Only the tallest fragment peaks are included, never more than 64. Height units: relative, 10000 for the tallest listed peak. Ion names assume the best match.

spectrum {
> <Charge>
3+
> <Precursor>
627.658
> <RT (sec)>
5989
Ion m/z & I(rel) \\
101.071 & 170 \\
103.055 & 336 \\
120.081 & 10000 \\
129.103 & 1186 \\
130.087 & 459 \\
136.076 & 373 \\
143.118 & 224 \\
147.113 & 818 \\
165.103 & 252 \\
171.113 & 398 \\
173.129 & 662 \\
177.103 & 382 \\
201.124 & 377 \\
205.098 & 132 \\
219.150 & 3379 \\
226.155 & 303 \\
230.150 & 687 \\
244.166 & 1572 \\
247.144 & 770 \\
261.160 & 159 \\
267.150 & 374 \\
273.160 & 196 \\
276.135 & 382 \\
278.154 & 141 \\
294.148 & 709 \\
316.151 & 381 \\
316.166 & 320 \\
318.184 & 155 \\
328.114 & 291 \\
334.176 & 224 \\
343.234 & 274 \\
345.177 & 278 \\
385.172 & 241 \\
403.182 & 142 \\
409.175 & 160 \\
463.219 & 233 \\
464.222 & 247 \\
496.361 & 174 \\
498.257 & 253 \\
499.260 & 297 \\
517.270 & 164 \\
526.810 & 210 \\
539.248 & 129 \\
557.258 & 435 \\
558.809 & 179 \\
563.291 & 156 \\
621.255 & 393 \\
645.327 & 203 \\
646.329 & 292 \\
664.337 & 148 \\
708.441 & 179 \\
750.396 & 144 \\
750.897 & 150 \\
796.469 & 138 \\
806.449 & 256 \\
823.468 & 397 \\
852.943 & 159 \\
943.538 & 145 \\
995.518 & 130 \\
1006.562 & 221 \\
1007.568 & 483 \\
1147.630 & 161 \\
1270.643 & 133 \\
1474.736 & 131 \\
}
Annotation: {"101.071": "imm Q", "120.081": "imm F", "129.103": "y1-H2O", "130.087": "y1-NH3", "143.118": "a2", "147.113": "y1", "171.113": "b2", "177.103": "internal GF-CO", "205.098": "internal GF", "230.150": "y2-CH4SO", "276.135": "internal FQ", "294.148": "y2", "318.184": "b3", "328.114": "internal PDD", "345.177": "y3-CH4SO", "409.175": "y3", "496.361": "internal IRLL", "526.810": "y9-CH4SO(2+)", "557.258": "y5-CH4SO", "558.809": "y9(2+)", "621.255": "y5", "1147.630": "b10", "1270.643": "y11-H2O"}
ID: IGFFQGDIRLLPDDM[Oxidation]K
Confidence: confident
Modified residues: oxidation on M15; Chemical formula: C85H133N21O25S; Monoisotopic mass: 1879.9502 Da; Explained intensity: 54%; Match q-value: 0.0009; Source protein: Long-chain-fatty-acid--CoA ligase 5 (Acsl5, Q8JZR0); Protein's organism: Mus musculus; Residues the ladder does not order: I1-G2, F4-D7, I8-L10, P12-D13

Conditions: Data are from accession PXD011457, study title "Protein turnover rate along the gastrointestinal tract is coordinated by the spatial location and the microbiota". Taxon: Mus musculus. Sample conditions: fraction: SAX fraction pH 3. The proteins were cleaved with trypsin. Fragmentation used: HCD.